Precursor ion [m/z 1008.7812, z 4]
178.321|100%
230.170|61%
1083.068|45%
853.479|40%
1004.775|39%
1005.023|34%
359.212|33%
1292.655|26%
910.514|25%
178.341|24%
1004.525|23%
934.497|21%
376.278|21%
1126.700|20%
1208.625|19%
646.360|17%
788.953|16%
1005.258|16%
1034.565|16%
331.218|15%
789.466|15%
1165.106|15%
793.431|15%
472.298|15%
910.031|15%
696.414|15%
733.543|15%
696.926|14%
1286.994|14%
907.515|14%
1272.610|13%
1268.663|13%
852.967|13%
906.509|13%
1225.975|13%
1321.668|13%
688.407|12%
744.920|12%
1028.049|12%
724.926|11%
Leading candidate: [TMT6plex]-ELSSFIQK[TMT6plex]GQELC[Carbamidomethyl]ADYSENTFTEYK[TMT6plex]K[TMT6plex], 99%
Calculated mass: 4031.1009 Da | Precursor error: -1.3 ppm | Share of listed intensity explained: 64% | Backbone bonds with an ion: 17 of 25 | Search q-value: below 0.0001 | Protein's organism: Bos taurus | Residues the ladder does not order: C13-D15, S17-E18, N19-F21, T22-Y24
Fragment annotation:
376.278: y1
733.543: y2
1126.700: y5
744.920: y8 2+
852.967: y10 2+
934.497: y11 2+
1292.655: y17 2+
359.212: b1
472.298: b2
646.360: b4
793.431: b5
906.509: b6
1034.565: b7
696.414: b8 2+
724.926: b9 2+
788.953: b10 2+
853.479: b11 2+
910.031: b12 2+
1083.068: b15 2+
331.218: a1
1004.525: precursor-NH3 4+
230.170: whole tag
907.515: b6 isotope
1004.775: precursor-NH3 4+ isotope
1005.023: precursor-NH3 4+ 2nd isotope

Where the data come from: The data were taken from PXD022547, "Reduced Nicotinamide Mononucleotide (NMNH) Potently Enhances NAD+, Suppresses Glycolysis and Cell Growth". organism=Homo sapiens. Conditions of this sample: material: cultured cells. The protease here was trypsin. Precursors were fragmented using HCD; instrument: Orbitrap Fusion Lumos.